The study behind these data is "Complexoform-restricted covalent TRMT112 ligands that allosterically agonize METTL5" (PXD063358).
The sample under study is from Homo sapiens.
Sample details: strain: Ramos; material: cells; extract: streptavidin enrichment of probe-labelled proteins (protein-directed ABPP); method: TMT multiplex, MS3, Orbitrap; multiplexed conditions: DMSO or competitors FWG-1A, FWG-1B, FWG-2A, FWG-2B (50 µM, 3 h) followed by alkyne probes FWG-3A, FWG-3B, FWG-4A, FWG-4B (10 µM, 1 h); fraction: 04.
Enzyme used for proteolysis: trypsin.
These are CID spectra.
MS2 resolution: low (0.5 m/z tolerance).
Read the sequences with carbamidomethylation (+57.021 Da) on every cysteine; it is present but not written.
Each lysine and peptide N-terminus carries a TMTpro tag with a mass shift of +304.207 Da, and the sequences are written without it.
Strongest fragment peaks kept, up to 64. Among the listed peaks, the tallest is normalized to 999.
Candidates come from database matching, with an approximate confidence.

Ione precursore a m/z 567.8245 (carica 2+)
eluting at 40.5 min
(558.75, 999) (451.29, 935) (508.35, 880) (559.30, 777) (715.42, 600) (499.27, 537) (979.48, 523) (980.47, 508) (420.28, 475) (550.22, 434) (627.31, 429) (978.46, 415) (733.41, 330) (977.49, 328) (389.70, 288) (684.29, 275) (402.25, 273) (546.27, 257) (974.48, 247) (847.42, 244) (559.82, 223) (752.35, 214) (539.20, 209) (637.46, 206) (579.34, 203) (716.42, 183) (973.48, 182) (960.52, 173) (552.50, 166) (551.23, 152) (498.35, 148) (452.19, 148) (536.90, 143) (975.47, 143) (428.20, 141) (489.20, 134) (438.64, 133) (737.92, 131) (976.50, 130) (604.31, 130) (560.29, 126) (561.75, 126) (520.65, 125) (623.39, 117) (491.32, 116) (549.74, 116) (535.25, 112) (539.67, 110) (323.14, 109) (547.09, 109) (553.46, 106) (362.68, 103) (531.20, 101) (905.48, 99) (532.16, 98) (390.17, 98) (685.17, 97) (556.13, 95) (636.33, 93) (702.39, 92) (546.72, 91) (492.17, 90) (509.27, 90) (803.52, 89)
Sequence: DALENLR (confidence 0.95)
Mods: only the fixed ones | Molecular formula: C42[13C]7H84N12[15N]2O16 | Calculated mass: 1133.6365 Da | Precursor mass error: -1.8 ppm | Intensity explained: 23% | Backbone bonds with an ion: 6 of 6 | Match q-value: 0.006 | Source protein: B-cell lymphoma/leukemia 10 (BCL10, O95999) | Location: 19-25 | Species: Homo sapiens | Order not shown by the fragments: none
Interpreted peaks: 558.75 -> parent-H2O++; 715.42 -> y6; 420.28 -> b1; 733.41 -> b4; 402.25 -> y3; 847.42 -> b5; 716.42 -> y6 isotope; 960.52 -> b6; 604.31 -> b3; 491.32 -> b2; 531.20 -> y4